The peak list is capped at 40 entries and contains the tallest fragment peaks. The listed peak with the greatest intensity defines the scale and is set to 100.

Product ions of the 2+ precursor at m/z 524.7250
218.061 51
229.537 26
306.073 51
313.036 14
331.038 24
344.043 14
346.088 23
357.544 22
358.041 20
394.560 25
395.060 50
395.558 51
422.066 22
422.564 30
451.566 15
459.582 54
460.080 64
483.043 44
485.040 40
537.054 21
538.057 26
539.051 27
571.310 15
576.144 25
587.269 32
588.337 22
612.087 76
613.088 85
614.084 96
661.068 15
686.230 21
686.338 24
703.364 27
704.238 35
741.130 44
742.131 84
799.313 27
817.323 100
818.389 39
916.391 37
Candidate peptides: {"DDDDDKIVGG": "secure, 99%"}
Error: -0.2 ppm | Explained intensity: 26% | Bond coverage: 7 of 9 | Source protein: trypsin (Prss3b, Q9CPN9) | Residues: 19-28 | Stretches of unproven order: none
Fragment matches:
* 588.337 = y6+
* 703.364 = y7+
* 818.389 = y8+
* 346.088 = b3+
* 576.144 = b5+
* 704.238 = b6+
* 817.323 = b7+
* 916.391 = b8+
* 571.310 = y6-NH3+
* 686.338 = y7-NH3+
* 686.230 = b6-H2O+
* 799.313 = b7-H2O+

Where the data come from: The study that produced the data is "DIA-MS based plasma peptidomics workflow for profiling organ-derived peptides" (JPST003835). The material is from Mus musculus. Conditions of this sample: material: pancreas; extract: endogenous peptide extract. These peptides were analyzed without prior protease digestion. Instrument for these spectra: timsTOF HT.